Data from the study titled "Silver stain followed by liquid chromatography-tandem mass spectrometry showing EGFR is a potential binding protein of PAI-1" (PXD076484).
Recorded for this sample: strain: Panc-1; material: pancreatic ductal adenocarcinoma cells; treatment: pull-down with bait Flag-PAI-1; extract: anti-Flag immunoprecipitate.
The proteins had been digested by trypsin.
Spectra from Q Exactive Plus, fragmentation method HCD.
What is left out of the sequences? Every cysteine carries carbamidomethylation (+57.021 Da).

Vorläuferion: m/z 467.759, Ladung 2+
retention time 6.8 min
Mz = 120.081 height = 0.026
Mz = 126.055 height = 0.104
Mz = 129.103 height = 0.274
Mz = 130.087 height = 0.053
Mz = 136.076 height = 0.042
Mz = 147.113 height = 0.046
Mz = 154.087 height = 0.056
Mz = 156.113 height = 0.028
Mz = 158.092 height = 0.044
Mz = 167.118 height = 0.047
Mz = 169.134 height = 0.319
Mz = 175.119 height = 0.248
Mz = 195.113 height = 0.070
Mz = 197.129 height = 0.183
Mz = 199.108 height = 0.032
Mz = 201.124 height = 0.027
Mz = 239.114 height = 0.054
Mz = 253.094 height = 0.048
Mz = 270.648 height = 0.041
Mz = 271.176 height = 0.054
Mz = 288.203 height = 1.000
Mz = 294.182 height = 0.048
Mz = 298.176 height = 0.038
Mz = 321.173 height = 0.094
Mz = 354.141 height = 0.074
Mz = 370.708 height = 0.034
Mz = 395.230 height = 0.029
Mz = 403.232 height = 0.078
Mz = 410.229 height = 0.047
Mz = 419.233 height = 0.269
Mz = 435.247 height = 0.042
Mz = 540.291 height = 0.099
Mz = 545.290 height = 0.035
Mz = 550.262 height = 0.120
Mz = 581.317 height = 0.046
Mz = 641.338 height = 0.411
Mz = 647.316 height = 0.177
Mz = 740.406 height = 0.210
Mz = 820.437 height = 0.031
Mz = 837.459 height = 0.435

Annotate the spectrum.
y1 175.119 | y2 288.203 | y3 403.232 | y4 540.291 | y4++ 270.648 | y5 641.338 | y5++ 321.173 | y6 740.406 | y6++ 370.708 | y7 837.459 | y7++ 419.233 | b2 195.113 | b3 294.182 | b4 395.230 | b6 647.316 | y1-NH3 158.092 | y2-NH3 271.176 | y7-NH3 820.437 | y7-H2O++ 410.229 | a2 167.118 | internal PV-CO 169.134 | internal PV 197.129 | internal VT 201.124 | internal TH 239.114 | internal HD 253.094 | internal PVT 298.176 | internal THD 354.141 | internal PVTHD 550.262

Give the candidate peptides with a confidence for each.
PPVTHDLR (prob. 0.99)

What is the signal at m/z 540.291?
The peak at m/z 540.291 is y4: the last 4 residues (HDLR), charge 1+.

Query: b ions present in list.
b2, b3, b4 and b6.